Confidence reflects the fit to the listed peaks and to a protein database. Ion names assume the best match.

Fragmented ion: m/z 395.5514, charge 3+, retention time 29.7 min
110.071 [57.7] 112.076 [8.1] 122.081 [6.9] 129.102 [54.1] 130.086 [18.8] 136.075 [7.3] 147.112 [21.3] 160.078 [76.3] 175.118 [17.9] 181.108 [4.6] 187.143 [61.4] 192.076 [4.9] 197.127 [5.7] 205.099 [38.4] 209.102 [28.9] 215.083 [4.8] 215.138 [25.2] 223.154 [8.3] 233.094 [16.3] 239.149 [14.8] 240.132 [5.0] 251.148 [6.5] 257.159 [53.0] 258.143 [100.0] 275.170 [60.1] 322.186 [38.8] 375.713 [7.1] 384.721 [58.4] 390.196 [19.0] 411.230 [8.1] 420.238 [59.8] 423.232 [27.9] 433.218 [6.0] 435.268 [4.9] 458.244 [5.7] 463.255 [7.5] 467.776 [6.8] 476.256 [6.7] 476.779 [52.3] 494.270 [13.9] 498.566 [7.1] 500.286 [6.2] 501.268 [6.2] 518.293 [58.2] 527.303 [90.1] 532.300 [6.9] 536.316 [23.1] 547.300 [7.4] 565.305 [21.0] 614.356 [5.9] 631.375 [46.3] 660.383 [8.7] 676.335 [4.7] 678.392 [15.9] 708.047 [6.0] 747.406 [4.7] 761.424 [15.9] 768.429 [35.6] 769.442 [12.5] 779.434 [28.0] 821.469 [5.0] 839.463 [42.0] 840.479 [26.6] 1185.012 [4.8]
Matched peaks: 258.143 = y2-NH3, 527.303 = y9^2, 187.143 = TL-CO internal, 275.170 = y2, 420.238 = y7^2, 384.721 = y6^2, 518.293 = y4, 110.071 = H immonium, 129.102 = y1-H2O, 257.159 = y2-H2O, 476.779 = y8^2, 631.375 = y5, 839.463 = y7, 322.186 = LAH internal, 205.099 = a2, 768.429 = y6, 209.102 = AH internal, 423.232 = TLAH internal, 215.138 = TL internal, 147.112 = y1, 390.196 = y3, 130.086 = y1-NH3, 233.094 = b2, 494.270 = HIKD internal, 223.154 = HI-CO internal, 411.230 = y7-H2O^2, 375.713 = y6-H2O^2, 467.776 = y8-H2O^2, 251.148 = HI internal, 501.268 = y4-NH3, 197.127 = TL-H2O internal, 435.268 = LAHI internal, 215.083 = b2-H2O, 181.108 = AH-CO internal
Match: MTLAHIKDQK
Match probability: 0.99
Mods: none | Formula: C51H89N15O15S | Calculated monoisotopic mass: 1183.6383 Da | Intensity explained: 75% | Protein: MHC class I polypeptide-related sequence A (MICA, Q29983) | Protein positions: 98-107 | Organism: Homo sapiens

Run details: This one is from Homo sapiens. The peptides come from proteins digested with trypsin. Fragmentation technique: HCD.